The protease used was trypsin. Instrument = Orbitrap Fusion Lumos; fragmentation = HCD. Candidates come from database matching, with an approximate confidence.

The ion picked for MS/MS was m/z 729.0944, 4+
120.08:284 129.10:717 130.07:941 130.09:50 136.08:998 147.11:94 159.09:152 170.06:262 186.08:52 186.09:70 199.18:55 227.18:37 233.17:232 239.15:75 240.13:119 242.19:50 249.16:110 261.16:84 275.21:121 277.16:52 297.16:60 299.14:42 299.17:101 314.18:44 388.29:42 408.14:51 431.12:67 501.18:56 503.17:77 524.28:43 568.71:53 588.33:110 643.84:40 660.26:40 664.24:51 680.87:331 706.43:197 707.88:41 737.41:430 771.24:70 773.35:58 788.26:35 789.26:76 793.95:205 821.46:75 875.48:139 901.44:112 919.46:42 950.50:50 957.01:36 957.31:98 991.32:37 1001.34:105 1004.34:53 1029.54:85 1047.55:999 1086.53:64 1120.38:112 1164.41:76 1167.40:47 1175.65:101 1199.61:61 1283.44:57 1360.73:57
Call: FLNTNGDWYYILGQKPEDGGGFLKK plus an iron(III) ion in place of three protons (+52.911 Da), site not determined
Certainty: 90%
Lower-ranked matches: none
Interpreted peaks:
m/z 147.11: y1
m/z 275.21: y2
m/z 388.29: y3
m/z 706.43: y7
m/z 821.46: y8
m/z 950.50: y9
m/z 1047.55: y10
m/z 524.28: y10++
m/z 1175.65: y11
m/z 588.33: y11++
m/z 1360.73: y13
m/z 680.87: y13++
m/z 737.41: y14++
m/z 793.95: y15++
m/z 875.48: y16++
m/z 957.01: y17++
m/z 261.16: b2
m/z 1001.34: b8
m/z 1164.41: b9
m/z 129.10: y1-H2O
m/z 130.09: y1-NH3
m/z 1029.54: y10-H2O
m/z 643.84: y12-NH3++
m/z 233.17: a2
m/z 186.09: internal GQ
m/z 199.18: internal IL-CO
m/z 227.18: internal IL
m/z 242.19: internal LK
m/z 249.16: internal YI-CO
m/z 277.16: internal YI
m/z 299.17: internal LGQ
m/z 314.18: internal GQK
m/z 120.08: Imm-F
m/z 136.08: Imm-Y
m/z 159.09: Imm-W